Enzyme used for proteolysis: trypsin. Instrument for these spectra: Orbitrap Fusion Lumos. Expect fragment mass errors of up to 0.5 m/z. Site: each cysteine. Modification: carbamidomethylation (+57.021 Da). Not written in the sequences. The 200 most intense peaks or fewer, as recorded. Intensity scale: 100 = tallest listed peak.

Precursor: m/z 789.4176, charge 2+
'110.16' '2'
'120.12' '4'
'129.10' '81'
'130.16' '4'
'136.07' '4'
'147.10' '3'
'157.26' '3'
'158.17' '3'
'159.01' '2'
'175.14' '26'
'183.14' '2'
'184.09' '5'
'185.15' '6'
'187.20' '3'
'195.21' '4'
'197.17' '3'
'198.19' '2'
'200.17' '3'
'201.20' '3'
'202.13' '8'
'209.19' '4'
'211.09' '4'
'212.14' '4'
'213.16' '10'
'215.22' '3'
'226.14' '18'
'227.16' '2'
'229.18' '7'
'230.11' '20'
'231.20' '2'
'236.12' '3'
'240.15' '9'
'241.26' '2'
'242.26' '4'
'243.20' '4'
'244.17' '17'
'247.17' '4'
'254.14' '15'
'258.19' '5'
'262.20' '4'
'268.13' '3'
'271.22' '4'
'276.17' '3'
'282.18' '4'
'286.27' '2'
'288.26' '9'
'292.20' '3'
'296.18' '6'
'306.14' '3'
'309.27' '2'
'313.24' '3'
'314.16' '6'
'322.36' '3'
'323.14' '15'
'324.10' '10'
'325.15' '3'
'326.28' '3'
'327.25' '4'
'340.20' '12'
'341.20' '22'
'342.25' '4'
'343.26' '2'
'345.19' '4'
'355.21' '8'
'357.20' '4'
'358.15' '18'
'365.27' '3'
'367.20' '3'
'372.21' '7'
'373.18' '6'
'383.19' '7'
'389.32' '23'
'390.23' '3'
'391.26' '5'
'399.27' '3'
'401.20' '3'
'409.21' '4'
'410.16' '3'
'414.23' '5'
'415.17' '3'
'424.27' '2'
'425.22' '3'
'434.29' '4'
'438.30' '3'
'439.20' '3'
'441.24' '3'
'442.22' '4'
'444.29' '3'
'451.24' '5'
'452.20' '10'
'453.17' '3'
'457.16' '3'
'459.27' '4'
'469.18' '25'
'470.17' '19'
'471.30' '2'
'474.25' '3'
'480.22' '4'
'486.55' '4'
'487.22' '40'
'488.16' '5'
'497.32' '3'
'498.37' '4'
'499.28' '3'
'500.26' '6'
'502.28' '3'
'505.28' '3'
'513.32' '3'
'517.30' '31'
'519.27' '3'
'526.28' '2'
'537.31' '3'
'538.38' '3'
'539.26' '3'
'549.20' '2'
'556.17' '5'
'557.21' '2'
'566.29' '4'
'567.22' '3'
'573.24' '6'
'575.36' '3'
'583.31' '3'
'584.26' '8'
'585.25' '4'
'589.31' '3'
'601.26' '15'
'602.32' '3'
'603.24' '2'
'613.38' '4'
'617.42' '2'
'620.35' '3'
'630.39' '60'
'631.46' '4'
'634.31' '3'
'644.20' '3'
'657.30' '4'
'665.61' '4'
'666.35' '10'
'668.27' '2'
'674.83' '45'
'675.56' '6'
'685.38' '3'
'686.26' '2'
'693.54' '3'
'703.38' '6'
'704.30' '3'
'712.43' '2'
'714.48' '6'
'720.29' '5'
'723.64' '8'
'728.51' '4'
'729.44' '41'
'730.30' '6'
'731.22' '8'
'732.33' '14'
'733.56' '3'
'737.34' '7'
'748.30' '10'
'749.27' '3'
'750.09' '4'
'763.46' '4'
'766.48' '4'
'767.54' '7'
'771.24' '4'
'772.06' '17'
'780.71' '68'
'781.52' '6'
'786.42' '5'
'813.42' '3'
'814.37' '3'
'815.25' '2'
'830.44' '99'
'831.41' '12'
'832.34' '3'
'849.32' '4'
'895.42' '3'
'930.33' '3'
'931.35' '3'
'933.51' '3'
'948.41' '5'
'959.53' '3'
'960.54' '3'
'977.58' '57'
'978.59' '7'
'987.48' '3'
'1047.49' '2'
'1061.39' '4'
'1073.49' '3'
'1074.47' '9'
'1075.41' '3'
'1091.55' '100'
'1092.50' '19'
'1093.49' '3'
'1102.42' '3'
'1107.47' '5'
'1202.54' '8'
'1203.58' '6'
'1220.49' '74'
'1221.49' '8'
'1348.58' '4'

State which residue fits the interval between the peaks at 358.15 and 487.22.
They sit 129.07 apart, and that matches glutamate (E) (residue mass 129.04).

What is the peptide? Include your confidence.
NDKENFTVLQTIR
Assignment confidence: confident

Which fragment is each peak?
120.12 = immonium F, 175.14 = y1, 202.13 = a2, 213.16 = b2-17, 230.11 = b2, 271.22 = y2-17, 288.26 = y2, 340.20 = b3-18, 341.20 = b3-17, 358.15 = b3, 389.32 = y3, 390.23 = y3 isotope, 469.18 = b4-18, 487.22 = b4, 488.16 = b4 isotope, 517.30 = y4, 573.24 = a5, 583.31 = b5-18, 584.26 = b5-17, 585.25 = b5-17 isotope, 601.26 = b5, 602.32 = b5 isotope, 613.38 = y5-17, 630.39 = y5, 631.46 = y5 isotope, 674.83 = y11^2+, 729.44 = y6, 732.33 = y12^2+, 748.30 = b6, 749.27 = b6 isotope, 780.71 = precursor-18^2+, 830.44 = y7, 831.41 = y7 isotope, 849.32 = b7, 948.41 = b8, 959.53 = y8-18, 977.58 = y8, 978.59 = y8 isotope, 1091.55 = y9, 1092.50 = y9 isotope, 1220.49 = y10, 1221.49 = y10 isotope

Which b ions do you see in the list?
b2, b3, b4, b5, b6, b7 and b8.

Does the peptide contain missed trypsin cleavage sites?
Total missed: 1 (after K3).

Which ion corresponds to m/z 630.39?
m/z 630.39 is labelled y5, which refers to the last 5 residues (LQTIR), charge 1+.